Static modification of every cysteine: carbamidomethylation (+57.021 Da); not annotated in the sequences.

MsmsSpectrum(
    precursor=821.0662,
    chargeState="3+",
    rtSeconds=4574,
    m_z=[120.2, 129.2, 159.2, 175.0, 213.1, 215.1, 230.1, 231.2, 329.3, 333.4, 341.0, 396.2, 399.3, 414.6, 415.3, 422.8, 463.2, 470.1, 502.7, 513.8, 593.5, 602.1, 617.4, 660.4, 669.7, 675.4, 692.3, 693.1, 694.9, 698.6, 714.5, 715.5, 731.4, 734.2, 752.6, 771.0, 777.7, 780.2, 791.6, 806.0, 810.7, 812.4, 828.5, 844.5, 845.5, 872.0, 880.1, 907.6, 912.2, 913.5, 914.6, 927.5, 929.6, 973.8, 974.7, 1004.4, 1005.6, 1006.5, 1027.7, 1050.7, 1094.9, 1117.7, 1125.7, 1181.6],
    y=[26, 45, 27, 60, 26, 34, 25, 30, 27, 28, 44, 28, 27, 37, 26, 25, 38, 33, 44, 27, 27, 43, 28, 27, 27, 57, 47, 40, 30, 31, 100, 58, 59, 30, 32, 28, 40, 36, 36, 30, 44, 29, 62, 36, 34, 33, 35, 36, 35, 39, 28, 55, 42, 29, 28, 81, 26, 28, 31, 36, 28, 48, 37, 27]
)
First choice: RGEMDAALCIGTDGSVNPESLIR
Match probability: 99%
Modified residues: only the fixed ones | Chemical formula: C100H169N31O37S2 | Neutral mass: 2460.177 Da | Order taken from the database: R1-A6, I10-S15, E19-I22
What each peak is: 175.0 y1 +R, 617.4 y5, 714.5 y6 +P, 828.5 y7 +N, 927.5 y8 +V, 660.4 b6, 731.4 b7 +A, 844.5 b8 +L, 422.8 b8 2+, 1004.4 b9 +C, 502.7 b9 2+, 129.2 a1, 715.5 y6 isotope, 1005.6 b9 isotope

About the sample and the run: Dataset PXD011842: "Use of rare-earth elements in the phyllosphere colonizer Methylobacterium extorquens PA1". The material is from Methylorubrum extorquens PA1. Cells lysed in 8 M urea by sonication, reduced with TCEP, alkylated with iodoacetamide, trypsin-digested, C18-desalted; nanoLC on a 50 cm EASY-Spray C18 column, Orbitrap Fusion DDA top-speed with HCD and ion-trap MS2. Conditions of this sample: strain: PA1; material: bacterial cells. Peptides were produced with trypsin as the protease. Mass spectrometer Orbitrap Fusion, fragmentation HCD. Fragment tolerance: 0.5 m/z.